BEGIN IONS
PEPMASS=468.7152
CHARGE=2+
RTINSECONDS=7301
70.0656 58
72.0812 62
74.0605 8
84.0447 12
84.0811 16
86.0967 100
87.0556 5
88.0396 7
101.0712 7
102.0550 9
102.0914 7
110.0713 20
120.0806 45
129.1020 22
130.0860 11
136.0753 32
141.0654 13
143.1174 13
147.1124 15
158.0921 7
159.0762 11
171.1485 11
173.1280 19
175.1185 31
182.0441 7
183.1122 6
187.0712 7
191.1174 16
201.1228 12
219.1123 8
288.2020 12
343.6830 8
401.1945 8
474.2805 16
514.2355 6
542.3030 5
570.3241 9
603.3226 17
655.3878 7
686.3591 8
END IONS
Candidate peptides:
1. ADM(ox)EWIR [uncertain, 50%]
2. ADM(ox)EWLR [uncertain, 50%]
The I/L forms fit the peaks equally well.
Precursor neutral mass: 935.416 Da
Peak assignments, taking the likeliest candidate: 175.1185 = y1, 288.2020 = y2, 474.2805 = y3, 603.3226 = y4, 187.0712 = b2, 158.0921 = y1-NH3, 686.3591 = y5-CH4SO, 159.0762 = a2, 84.0447 = imm(E-H2O), 86.0967 = imm(L/I), 88.0396 = imm(D), 102.0550 = imm(E)

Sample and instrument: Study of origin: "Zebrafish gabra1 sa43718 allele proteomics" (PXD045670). Organism of origin: Danio rerio. Conditions of this sample: material: whole brain homogenate. The sample was digested using trypsin. Instrument | Q Exactive.